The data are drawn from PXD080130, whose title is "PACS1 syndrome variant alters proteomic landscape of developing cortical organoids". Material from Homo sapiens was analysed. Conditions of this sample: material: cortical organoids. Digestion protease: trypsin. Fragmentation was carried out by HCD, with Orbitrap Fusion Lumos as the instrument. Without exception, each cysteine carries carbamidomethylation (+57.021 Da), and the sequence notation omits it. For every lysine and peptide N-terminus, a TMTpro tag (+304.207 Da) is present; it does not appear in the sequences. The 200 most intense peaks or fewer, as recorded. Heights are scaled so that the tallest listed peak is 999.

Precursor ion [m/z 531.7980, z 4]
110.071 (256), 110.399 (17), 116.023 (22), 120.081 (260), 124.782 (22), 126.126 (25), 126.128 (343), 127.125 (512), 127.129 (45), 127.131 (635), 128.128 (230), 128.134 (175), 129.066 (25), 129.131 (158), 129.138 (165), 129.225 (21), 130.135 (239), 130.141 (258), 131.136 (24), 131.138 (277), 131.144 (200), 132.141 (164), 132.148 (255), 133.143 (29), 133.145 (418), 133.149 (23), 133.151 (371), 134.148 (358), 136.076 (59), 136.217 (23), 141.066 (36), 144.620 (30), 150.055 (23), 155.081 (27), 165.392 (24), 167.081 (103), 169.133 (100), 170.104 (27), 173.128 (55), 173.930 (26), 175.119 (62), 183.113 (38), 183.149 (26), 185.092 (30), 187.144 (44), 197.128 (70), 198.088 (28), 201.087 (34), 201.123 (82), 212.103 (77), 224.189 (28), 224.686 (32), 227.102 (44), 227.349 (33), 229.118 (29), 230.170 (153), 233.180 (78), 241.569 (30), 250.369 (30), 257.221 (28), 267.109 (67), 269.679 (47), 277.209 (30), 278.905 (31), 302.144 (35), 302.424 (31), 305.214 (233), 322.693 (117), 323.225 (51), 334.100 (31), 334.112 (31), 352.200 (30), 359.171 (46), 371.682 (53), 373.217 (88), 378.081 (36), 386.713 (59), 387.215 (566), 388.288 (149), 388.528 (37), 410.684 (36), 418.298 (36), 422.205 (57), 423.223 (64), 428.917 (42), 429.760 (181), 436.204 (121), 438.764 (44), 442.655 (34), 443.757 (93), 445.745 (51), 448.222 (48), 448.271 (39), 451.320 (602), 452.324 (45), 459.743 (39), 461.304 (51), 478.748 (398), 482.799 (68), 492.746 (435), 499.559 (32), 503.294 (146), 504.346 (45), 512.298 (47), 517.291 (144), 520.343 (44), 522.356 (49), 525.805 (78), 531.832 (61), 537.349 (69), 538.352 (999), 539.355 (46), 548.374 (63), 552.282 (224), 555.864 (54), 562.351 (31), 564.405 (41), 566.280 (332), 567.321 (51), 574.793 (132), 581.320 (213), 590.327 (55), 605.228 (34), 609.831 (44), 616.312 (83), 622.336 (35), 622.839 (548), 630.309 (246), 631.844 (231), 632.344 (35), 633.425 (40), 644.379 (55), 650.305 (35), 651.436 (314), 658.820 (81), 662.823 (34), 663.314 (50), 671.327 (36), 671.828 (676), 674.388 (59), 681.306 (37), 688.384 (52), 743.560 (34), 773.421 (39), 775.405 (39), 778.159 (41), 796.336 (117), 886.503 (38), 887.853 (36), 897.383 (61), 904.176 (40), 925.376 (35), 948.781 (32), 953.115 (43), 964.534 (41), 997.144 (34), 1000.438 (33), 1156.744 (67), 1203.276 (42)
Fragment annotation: y1 +K (451.320), y2 +S (538.352), y2^2 (269.679), y3 +I (651.436), b3^2 +RNS[Phospho] (371.682), b4^2 +E (436.204), b5^2 +L (492.746), b6^2 +F (566.280), b7^2 +Q (630.309), y2-18 (520.343), y3-18 (633.425), b3-98 (644.379), b3-98^2 (322.693), b4-98 (773.421), b4-98^2 (387.215), b5-98 (886.503), b5-98^2 (443.757), b6-98^2 (517.291), b7-98^2 (581.320), b8-98^2 (631.844), b8-18^2 (671.828), b9-98^2 (688.384), internal-IS-28 (173.128), internal-IS-18 (183.113), internal-IS (201.123), imm. F (120.081), intact tag (305.214), tag reporter (126.126), tag reporter (126.128), tag reporter (127.125), tag reporter (127.129), tag reporter (127.131), tag reporter (128.128), tag reporter (128.134), tag reporter (129.131), tag reporter (129.138), tag reporter (130.135), tag reporter (130.141), tag reporter (131.136), tag reporter (131.138), tag reporter (131.144), tag reporter (132.141), tag reporter (132.148), tag reporter (133.143), tag reporter (133.145), tag reporter (133.149), tag reporter (133.151), tag reporter (134.148), y1 13C (452.324), y2 13C (539.355), b8-98^2 13C (632.344)
Top hit: RNS[Phospho]ELFQTLISK
Certainty: near certain, 99%
Mods: phosphorylation on S3 | Elemental formula: C79[13C]14H157N20[15N]4O29P | Calculated mass: 2123.1637 Da | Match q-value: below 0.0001 | Source protein: BTB/POZ domain-containing protein KCTD8 (KCTD8, Q6ZWB6) | Taxon: Homo sapiens | Measured neutral mass: 2123.163 Da | Residues whose order the peaks leave open: R1-S3, T8-L9